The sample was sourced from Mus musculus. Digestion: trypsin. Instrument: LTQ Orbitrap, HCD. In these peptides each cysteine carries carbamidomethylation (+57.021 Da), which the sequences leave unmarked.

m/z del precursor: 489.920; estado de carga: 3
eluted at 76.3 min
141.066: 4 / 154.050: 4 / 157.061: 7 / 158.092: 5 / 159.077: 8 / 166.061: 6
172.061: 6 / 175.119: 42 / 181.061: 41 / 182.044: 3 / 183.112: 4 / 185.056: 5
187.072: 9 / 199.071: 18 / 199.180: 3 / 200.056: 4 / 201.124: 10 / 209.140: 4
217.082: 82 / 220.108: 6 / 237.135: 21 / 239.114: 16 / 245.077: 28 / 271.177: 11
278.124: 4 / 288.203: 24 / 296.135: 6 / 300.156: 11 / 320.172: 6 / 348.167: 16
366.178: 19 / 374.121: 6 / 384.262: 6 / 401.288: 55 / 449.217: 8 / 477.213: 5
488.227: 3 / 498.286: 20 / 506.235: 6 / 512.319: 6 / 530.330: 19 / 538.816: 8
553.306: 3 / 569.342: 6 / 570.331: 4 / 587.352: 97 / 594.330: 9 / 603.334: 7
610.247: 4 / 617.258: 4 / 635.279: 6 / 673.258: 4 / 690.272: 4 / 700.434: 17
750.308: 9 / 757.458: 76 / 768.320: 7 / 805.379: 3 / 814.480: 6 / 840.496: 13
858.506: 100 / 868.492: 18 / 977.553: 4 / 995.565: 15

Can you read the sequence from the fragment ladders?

The uncharged mass of the precursor at m/z 489.920 (3+) is 1466.738 Da.

With water plus a proton (19.018) as the starting point, the y ladder from the C-terminus reads:
y1 175.119: +156.101 = R
y2 288.203: +113.084 = L/I
y3 401.288: +113.085 = L/I
y4 530.330: +129.042 = E
y5 587.352: +57.022 = G
y6 700.434: +113.082 = L/I
y7 757.458: +57.024 = G
y8 858.506: +101.048 = T
y9 995.565: +137.059 = H
Going from the last y ion to the whole peptide (MH+): 472.18 = a gap that this step does not resolve

The b series is read from the N-terminus and starts from a proton (1.007):
b2 245.077: +244.070 = a mass that would fit D + E, or M(+15.99) + P
b3 374.121: +129.044 = E
b5 610.247: +236.126 = a mass that would fit H + V
b7 768.320: +158.073 = a mass that would fit A + S, or G + T

Between the cleavages of b 374.121 and y 995.565, by the precursor mass: 99.07 = V

Result: {244.070}EVHTGLGELLR, incomplete where a mass is shown. Mass does not tell L from I, so L stands for either.

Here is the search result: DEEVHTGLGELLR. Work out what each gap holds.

Gap 244.070 -> DE (244.070)
Its calculated mass is 1466.737 Da, and the precursor gives 1466.738.

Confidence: 99%
Annotation: 175.119 is y1 | 288.203 is y2 | 401.288 is y3 | 530.330 is y4 | 587.352 is y5 | 700.434 is y6 | 757.458 is y7 | 858.506 is y8 | 995.565 is y9 | 498.286 is y9^2+ | 245.077 is b2 | 374.121 is b3 | 610.247 is b5 | 768.320 is b7 | 158.092 is y1-17 | 271.177 is y2-17 | 384.262 is y3-17 | 512.319 is y4-18 | 569.342 is y5-18 | 570.331 is y5-17 | 840.496 is y8-18 | 977.553 is y9-18 | 538.816 is y10-18^2+ | 603.334 is y11-18^2+ | 750.308 is b7-18 | 217.082 is a2 | 141.066 is internal TG-18 | 159.077 is internal TG | 187.072 is internal GE | 209.140 is internal VH-28 | 237.135 is internal VH | 239.114 is internal HT | 278.124 is internal HTG-18 | 296.135 is internal HTG | 300.156 is internal LGE | 348.167 is internal EVH-18 | 366.178 is internal EVH